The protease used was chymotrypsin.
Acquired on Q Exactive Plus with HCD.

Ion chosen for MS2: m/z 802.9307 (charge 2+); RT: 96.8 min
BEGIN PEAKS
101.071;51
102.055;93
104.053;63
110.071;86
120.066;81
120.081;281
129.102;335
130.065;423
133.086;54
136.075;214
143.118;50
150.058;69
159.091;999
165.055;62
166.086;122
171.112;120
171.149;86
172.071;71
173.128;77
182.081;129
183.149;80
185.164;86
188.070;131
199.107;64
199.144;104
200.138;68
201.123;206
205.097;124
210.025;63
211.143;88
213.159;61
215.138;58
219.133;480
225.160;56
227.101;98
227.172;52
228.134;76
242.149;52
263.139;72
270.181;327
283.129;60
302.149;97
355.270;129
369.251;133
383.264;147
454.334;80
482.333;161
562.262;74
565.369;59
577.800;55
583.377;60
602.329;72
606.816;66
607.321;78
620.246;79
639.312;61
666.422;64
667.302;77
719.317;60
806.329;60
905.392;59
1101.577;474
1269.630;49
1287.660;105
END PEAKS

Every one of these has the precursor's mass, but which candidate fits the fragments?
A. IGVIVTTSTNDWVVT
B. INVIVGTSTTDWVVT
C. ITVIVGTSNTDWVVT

Choice A (IGVIVTTSTNDWVVT).

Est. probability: 99%
Peak assignments: 102.06 (y1-H2O) | 120.07 (y1) | 143.12 (a2) | 159.09 (imm(W)) | 171.11 (b2) | 171.15 (int VV-CO) | 185.16 (int VI-CO) | 199.14 (int VV) | 201.12 (y2-H2O) | 213.16 (int VI) | 219.13 (y2) | 270.18 (b3) | 355.27 (a4) | 369.25 (int GVIV) | 383.26 (b4) | 482.33 (b5) | 565.37 (b6-H2O) | 583.38 (b6) | 666.42 (b7-H2O) | 1101.58 (b11) | 1287.66 (b12)